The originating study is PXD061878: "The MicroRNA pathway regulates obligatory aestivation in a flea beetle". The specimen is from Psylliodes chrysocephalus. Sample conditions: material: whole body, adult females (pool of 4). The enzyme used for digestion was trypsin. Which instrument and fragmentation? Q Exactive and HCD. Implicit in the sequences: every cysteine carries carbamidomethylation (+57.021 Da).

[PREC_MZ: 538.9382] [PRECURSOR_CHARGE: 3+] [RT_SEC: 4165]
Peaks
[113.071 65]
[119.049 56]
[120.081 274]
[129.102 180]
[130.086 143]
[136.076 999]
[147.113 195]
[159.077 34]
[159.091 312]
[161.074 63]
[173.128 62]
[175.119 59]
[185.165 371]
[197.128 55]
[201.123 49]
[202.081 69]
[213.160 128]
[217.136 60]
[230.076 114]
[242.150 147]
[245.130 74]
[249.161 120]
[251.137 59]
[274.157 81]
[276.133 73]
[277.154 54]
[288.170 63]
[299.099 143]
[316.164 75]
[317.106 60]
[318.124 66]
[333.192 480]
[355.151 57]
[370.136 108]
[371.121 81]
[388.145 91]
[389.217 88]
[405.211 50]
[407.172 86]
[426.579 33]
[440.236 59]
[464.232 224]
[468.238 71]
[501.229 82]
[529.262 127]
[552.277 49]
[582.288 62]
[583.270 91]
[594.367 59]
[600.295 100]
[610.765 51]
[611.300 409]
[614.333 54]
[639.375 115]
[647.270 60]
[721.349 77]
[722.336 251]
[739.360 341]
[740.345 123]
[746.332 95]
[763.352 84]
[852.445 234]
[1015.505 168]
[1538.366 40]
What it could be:
1. LVDNSAYLQFMWK: confident
PTMs: none; Formula: C76H111N17O20S; Calculated monoisotopic mass: 1613.7912 Da; Cleavages seen: 9 of 12; Protein: Spectrin alpha chain (PSYICH_LOCUS6512, A0A9P0G8J2); Location: 1920-1932
Ion assignments: imm. F = 120.081; y1-H2O+ = 129.102; y1-NH3+ = 130.086; imm. Y = 136.076; y1+ = 147.113; SA internal = 159.077; imm. W = 159.091; a2+ = 185.165; NS internal = 202.081; b2+ = 213.160; DN internal = 230.076; LQ internal = 242.150; YL-CO internal = 249.161; QF internal = 276.133; YL internal = 277.154; DNS-H2O internal = 299.099; y2-NH3+ = 316.164; DNS internal = 317.106; MW internal = 318.124; y2+ = 333.192; DNSA internal = 388.145; LQF internal = 389.217; YLQ internal = 405.211; QFM internal = 407.172; y3+ = 464.232; b5+ = 529.262; YLQF internal = 552.277; b6-H2O+ = 582.288; b6-NH3+ = 583.270; b6+ = 600.295; y4+ = 611.300; y5-NH3+ = 722.336; y5+ = 739.360; b7-NH3+ = 746.332; y6+ = 852.445; y7+ = 1015.505